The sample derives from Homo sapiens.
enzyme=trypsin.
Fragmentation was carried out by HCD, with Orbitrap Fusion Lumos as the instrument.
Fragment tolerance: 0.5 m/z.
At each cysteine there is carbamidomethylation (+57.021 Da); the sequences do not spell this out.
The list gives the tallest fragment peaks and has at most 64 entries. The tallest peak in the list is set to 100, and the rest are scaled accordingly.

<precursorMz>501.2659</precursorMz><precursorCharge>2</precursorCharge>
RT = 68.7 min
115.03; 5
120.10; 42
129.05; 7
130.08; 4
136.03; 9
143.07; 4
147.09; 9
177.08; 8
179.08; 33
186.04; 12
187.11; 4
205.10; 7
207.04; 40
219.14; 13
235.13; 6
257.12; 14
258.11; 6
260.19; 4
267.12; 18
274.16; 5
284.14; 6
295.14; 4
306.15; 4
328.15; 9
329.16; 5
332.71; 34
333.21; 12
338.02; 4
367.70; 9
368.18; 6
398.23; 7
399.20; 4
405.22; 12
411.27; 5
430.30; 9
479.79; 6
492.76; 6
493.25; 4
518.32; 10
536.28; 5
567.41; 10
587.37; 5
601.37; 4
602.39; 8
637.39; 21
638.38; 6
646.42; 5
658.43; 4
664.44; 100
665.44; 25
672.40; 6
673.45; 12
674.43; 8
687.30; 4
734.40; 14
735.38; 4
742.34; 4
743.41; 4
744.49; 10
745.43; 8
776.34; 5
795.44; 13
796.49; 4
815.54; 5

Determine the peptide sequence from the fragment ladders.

From precursor m/z 501.2659 and charge 2+, the neutral mass comes to 1000.517 Da.

From the C-terminus, the y series, with water plus one proton (19.018) as its origin:
y1 147.09: +128.07 = K/Q
y2 260.19: +113.10 = L/I
y4 430.30: +170.11 = a gap, perhaps A + V, or G + L/I
y5 567.41: +137.11 = H
y6 664.44: +97.03 = P
y7 795.44: +131.00 = M
Last y ion to whole peptide (MH+): 206.08 = a gap, not read here

b series, read from the N-terminus, beginning at a proton (1.007):
b(n) 207.04: +206.03 = a gap, not read here
b(n) 338.02: +130.98 = M
b(n) 742.34: +404.32 = a gap, not read here
Last b ion to whole peptide (MH+, less water): 241.17 = a gap, perhaps K/Q + L/I

Putting the steps together: <gap 206.03>MPH<gap 170.11>L(K/Q). This is not a full sequence. Each L may be isoleucine.

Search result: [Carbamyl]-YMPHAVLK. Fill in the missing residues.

The gap of 206.03 is [Carbamyl]-Y, calculated 206.069.
The gap of 170.11 is AV, calculated 170.106.
Total: 1000.516 Da calculated, 1000.517 Da from the precursor.

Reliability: 90%
Explained peaks:
  147.09 y_1+
  260.19 y_2+
  430.30 y_4+
  567.41 y_5+
  284.14 y_5++
  664.44 y_6+
  332.71 y_6++
  795.44 y_7+
  398.23 y_7++
  207.04 b_1+
  338.02 b_2+
  742.34 b_6+
  129.05 y_1-H2O+
  646.42 y_6-H2O+
  179.08 a_1+
  136.03 imm(Y)
  665.44 y_6+ isotope
  796.49 y_7+ isotope